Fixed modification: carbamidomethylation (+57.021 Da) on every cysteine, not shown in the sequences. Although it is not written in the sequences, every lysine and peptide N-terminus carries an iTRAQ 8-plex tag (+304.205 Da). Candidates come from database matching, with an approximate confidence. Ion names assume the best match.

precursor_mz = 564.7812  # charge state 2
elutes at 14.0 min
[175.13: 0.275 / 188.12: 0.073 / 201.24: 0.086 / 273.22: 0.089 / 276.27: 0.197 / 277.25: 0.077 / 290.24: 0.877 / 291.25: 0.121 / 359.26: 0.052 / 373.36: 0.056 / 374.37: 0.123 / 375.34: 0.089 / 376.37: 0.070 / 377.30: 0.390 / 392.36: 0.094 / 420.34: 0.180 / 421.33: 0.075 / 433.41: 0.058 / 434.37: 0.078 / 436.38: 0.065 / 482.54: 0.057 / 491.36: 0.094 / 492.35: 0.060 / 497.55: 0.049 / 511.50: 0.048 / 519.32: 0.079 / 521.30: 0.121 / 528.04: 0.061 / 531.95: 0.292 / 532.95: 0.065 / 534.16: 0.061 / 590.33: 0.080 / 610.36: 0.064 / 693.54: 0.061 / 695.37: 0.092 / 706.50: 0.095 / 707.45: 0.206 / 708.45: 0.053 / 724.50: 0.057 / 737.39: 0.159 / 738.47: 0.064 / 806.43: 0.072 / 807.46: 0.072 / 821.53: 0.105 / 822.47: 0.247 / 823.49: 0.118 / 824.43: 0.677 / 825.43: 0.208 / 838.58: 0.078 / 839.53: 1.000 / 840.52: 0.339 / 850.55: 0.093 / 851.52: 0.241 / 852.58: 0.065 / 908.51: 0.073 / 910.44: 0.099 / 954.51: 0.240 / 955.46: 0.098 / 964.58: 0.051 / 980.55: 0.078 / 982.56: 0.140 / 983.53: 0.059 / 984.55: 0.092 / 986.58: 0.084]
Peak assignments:
- 175.13: y1+ +R
- 290.24: y2+ +D
- 519.32: y4+ +ND
- 590.33: y5+ +A
- 737.39: y6+ +F
- 392.36: b1+ +S
- 610.36: b3+ +FA
- 724.50: b4+ +N
- 839.53: b5+ +D
- 954.51: b6+ +D
- 273.22: y2-NH3+
- 521.30: b2-H2O+
- 706.50: b4-H2O+
- 707.45: b4-NH3+
- 821.53: b5-H2O+
- 822.47: b5-NH3+
- 511.50: a2+
- 708.45: b4-NH3+ isotope
- 738.47: y6+ isotope
- 823.49: b5-NH3+ isotope
- 840.52: b5+ isotope
- 955.46: b6+ isotope
Top hit: SFANDDR - very high
Modifications: only the fixed ones
Calculated monoisotopic mass: 1127.5514 Da
Precursor error: -3.2 ppm
Bonds covered: 6 of 6
Protein: Spermatid perinuclear RNA-binding protein (Strbp, Q9JKU6)
Observed mass: 1127.548 Da
Stretches of unproven order: none

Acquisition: The sample analysed here came from Rattus rattus. Conditions of this sample: material: INS-1E insulinoma cells; strain: INS-1E. Protease used: trypsin. Run on LTQ Orbitrap Velos, fragmented with CID. Low-resolution MS/MS; allow 0.5 m/z on fragment masses.